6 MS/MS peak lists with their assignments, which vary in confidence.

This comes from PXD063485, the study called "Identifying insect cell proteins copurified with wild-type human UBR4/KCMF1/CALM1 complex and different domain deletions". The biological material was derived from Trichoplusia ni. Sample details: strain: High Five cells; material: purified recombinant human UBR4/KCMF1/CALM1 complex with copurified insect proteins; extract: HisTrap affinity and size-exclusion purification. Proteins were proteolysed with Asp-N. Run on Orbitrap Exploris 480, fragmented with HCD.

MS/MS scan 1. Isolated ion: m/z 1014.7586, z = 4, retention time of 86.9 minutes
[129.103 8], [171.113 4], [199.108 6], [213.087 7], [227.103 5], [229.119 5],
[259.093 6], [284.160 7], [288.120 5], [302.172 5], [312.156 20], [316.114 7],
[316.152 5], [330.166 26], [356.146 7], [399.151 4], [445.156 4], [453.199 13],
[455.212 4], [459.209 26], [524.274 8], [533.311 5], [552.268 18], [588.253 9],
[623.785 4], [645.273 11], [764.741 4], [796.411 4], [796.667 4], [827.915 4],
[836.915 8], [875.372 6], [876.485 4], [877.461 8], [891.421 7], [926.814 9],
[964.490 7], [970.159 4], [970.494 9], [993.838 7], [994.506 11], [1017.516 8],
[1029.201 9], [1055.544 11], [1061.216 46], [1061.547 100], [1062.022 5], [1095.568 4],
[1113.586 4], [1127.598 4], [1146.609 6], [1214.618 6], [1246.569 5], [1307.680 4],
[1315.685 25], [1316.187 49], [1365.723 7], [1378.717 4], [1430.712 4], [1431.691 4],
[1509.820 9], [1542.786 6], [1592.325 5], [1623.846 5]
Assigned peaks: y30+++ M+1 (1061.55), y25++ M+1 (1316.19), y30+++ (1061.22), b3 (330.17), b4 (459.21), y25++ (1315.69), b3-H2O (312.16), internal PPEEV (552.27), internal PPEE (453.20), b6 (645.27), b5 (588.25), y14 (1509.82), y25+++ (877.46), internal EEG (316.11), internal PEE (356.15), b2-H2O (213.09), y29++ (1542.79), b8 (875.37), a3 (302.17), y15 (1623.85), y5 (533.31), internal SVE (316.15), internal GET (288.12), internal PEEV (455.21), internal EEGE (445.16), y16++ (876.49), y10 (1127.60)
Interpretation: (+42.01)-TSVEEGETPPEEVPAGNPEELAKNPTALKEAHEKMAAL 90%
Monoisotopic mass: 4054.9681 Da
Matched intensity: 66%
Species: Trichoplusia ni
Neutral mass: 4055.005 Da
Stretches of unproven order: T1-V3, E7-T8, P10-V13, P14-A22, P25-L28, K29-E33, K34-L38

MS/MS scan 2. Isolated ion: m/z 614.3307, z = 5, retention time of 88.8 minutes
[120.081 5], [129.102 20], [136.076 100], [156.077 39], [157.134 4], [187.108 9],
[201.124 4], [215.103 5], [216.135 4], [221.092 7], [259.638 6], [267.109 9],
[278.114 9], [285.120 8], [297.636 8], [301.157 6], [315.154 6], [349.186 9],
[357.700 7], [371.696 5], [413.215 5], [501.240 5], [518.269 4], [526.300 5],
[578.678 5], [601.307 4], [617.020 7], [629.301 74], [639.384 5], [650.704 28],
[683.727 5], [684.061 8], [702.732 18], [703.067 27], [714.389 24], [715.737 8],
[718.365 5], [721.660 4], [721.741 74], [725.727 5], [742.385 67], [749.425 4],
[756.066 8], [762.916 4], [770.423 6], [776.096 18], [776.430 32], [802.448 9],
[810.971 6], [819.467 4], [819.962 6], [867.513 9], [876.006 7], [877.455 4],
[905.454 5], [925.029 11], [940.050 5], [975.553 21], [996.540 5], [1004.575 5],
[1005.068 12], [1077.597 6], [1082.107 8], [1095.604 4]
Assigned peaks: immonium Y (136.08), y19+++ (721.74), b6 (629.30), b7 (742.39), y1 (156.08), y20+++ M+1 (776.43), y16+++ (650.70), y18+++ M+1 (703.07), a7 (714.39), y16++ (975.55), y20+++ (776.10), y18+++ (702.73), y15++ (925.03), y6 (802.45), y2-H2O (267.11), internal YGG (278.11), y14++ (867.51), y17+++ M+1 (684.06), y19++ (1082.11), y2 (285.12), internal YG (221.09), y15+++ (617.02), y13++ (810.97), b6++ (315.15), y3 (413.22), y14+++ (578.68), y17+++ (683.73), y4 (526.30), b7++ (371.70), b8 (905.45), y5 (639.38), b5 (501.24), a8 (877.46), b12-H2O++ (601.31), internal VT (201.12), y9 (1095.60)
Interpretation: DARGTQIYGGVTDIQKRLVGHYLLKEH 90%
Monoisotopic mass: 3066.6363 Da
Matched intensity: 79%
Species: Trichoplusia ni
Neutral mass: 3066.617 Da
Stretches of unproven order: D1-T5, Q15-L18, V19-H21

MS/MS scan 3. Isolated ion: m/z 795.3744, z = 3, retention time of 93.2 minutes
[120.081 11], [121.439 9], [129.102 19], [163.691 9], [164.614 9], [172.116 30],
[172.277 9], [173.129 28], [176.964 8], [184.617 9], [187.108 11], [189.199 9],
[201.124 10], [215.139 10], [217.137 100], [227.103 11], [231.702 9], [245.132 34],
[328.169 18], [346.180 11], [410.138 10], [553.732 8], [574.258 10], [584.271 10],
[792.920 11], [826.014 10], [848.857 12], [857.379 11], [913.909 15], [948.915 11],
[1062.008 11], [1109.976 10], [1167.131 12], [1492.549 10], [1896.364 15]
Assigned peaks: a2 (217.14), b2 (245.13), b3-H2O (328.17), y16++ (913.91), b3 (346.18), y5 (584.27)
Interpretation: MITVLNTIDTGHEDM(+15.99)IHDAEL 60%
Neutral mass: 2383.101 Da

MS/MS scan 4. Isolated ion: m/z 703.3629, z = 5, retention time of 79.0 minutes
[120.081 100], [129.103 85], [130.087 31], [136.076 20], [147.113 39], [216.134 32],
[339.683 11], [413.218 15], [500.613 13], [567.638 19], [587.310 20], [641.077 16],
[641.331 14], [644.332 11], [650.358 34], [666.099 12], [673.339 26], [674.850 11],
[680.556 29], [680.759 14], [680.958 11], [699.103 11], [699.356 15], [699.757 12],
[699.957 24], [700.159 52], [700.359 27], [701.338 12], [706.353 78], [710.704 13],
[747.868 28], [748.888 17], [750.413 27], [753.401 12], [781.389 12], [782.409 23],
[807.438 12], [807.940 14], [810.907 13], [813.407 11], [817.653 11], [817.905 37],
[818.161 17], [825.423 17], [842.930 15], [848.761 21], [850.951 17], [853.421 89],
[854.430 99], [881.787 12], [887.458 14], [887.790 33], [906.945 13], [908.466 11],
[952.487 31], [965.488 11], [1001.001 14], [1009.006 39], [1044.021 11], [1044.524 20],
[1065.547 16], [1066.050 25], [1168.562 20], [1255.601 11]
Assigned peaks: immonium F (120.08), y23+++ (854.43), b7 (853.42), y1-H2O (129.10), b6 (706.35), prec-NH3^5 M+1 (700.16), y18++ (1009.01), y1 (147.11), y11++ (650.36), y24+++ M+1 (887.79), internal SK (216.13), b8 (952.49), y1-NH3 (130.09), y13++ (750.41), prec-NH3^5 M+2 (700.36), y19++ M+1 (1066.05), prec-NH3^5 (699.96), y21+++ (782.41), b10 (1168.56), immonium Y (136.08), y15+++ (567.64), y22+++ (825.42), y15++ (850.95), b13++ (748.89), y19++ (1065.55), y24+++ (887.46), y14++ M+1 (807.94), y13+++ (500.61), b16++ (906.95), y19+++ (710.70), y20+++ (753.40), b21+++ (781.39), y14++ (807.44), prec-H2O^5 (699.76), y16++ (908.47), y17++ (965.49), b11 (1255.60)
Interpretation: DLRGTYFVSESKISNDSNSLKETARGTYFVK 99%
Monoisotopic mass: 3511.7583 Da
Matched intensity: 72%
Species: Trichoplusia ni
Neutral mass: 3511.778 Da
Stretches of unproven order: D1-Y6, S19-L20, E22-V30

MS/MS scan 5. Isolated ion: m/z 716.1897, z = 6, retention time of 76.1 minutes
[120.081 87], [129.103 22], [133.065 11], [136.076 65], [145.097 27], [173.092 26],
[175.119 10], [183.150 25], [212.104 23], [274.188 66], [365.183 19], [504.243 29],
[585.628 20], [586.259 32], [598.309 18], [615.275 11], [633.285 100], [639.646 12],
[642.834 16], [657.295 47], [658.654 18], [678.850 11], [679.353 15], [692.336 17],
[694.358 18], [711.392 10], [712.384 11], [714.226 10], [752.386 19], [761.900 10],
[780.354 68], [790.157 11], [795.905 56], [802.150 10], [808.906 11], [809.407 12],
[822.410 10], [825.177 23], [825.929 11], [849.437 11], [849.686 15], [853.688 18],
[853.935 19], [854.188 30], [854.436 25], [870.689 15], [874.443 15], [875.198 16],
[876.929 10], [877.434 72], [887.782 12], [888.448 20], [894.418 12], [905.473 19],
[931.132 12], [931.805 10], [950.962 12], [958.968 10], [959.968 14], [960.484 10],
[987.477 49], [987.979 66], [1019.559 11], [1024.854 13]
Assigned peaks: y5 (633.29), immonium F (120.08), y6 (780.35), y2 (274.19), immonium Y (136.08), b6 (657.30), b5 (586.26), y4 (504.24), b22+++ (887.78), b15++ (894.42), b16++ (950.96), y5-H2O (615.28), y1 (175.12)
Interpretation: DRNAEAPQELRYNETLYQQRGKQPIALNNTFEDDVR 90%
Monoisotopic mass: 4291.1006 Da
Matched intensity: 36%
Neutral mass: 4291.095 Da
Stretches of unproven order: D1-E5, P7-T15, Y17-K22, Q23-T30

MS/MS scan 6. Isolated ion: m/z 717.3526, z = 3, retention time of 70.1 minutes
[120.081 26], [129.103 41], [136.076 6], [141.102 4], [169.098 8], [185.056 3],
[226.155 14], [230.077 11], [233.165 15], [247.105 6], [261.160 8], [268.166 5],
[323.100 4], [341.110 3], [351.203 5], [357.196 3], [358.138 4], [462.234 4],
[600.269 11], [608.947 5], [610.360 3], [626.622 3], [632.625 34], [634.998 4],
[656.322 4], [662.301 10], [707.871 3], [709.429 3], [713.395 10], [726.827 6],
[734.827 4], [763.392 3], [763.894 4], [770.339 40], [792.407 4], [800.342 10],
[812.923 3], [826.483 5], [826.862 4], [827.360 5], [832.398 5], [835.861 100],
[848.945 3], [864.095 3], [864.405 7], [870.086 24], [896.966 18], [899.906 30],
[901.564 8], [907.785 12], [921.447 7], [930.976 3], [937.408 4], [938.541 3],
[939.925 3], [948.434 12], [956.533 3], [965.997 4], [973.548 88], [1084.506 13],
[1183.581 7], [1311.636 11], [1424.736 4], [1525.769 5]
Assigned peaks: y1-H2O (129.10), y16++ (896.97), y9 (1084.51), b2 (230.08), y11 (1311.64), y10 (1183.58), y8 (921.45), immonium Y (136.08), y13 (1525.77), y7 (792.41), y13++ M+1 (763.89), b3 (358.14), y11++ (656.32), y12 (1424.74), y13++ (763.39), y14++ (812.92), b3-NH3 (341.11)
Interpretation: DNQPAVTIQVYEGERAMTK 90%
Monoisotopic mass: 2149.0474 Da
Matched intensity: 20%
Neutral mass: 2149.036 Da
Stretches of unproven order: D1-N2, P4-A5, G13-K19